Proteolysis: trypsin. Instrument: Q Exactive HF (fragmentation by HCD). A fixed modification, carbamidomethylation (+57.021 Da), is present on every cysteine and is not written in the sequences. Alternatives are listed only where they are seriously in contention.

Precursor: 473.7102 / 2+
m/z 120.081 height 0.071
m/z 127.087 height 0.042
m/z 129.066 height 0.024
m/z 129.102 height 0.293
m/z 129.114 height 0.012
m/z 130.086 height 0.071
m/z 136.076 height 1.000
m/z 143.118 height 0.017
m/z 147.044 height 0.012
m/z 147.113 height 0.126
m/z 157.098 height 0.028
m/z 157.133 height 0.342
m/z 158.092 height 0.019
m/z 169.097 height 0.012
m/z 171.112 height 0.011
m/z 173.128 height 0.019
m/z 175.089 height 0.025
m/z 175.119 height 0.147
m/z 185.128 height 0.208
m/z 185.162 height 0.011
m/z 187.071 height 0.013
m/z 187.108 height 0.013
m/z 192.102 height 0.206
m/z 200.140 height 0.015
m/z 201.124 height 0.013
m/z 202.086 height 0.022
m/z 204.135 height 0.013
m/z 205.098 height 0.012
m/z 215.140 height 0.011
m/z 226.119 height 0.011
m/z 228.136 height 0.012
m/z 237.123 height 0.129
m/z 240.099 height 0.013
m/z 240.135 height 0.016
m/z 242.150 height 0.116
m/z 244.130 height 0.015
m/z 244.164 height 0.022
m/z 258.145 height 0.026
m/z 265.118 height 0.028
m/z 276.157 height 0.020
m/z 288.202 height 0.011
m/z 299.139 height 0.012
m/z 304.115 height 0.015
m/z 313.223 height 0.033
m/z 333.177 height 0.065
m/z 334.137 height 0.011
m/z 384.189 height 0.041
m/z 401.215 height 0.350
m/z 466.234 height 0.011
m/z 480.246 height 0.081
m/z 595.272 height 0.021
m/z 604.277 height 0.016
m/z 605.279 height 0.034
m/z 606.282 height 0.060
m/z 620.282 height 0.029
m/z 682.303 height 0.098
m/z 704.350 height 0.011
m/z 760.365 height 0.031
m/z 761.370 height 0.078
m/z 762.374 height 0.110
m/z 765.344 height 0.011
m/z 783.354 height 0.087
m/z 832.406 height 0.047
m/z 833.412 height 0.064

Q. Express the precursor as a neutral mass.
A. Result 945.406 Da; calc: (m/z − 1.00728) × 2.

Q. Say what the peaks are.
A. 147.113 y_1 +K, 276.157 y_2 +E, 333.177 y_3 +G, 480.246 y_4 +F, 595.272 y_5 +D, 682.303 y_6 +S, 783.354 y_7 +T, 265.118 b_2 +YT, 129.102 y_1-H2O, 130.086 y_1-NH3, 258.145 y_2-H2O, 765.344 y_7-H2O, 334.137 b_3-H2O, 237.123 a_2, 187.071 internal-GE, 205.098 internal-FG, 304.115 internal-TSD, 120.081 imm. F, 136.076 imm. Y

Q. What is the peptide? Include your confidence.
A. YTSDFGEK (99%)

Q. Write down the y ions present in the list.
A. y1, y2, y3, y4, y5, y6 and y7.

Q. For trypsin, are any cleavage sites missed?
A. There are none.

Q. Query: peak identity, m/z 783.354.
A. m/z 783.354 is due to y_7, that is, the last 7 residues (TSDFGEK), charge 1+.

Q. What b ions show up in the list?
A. b2.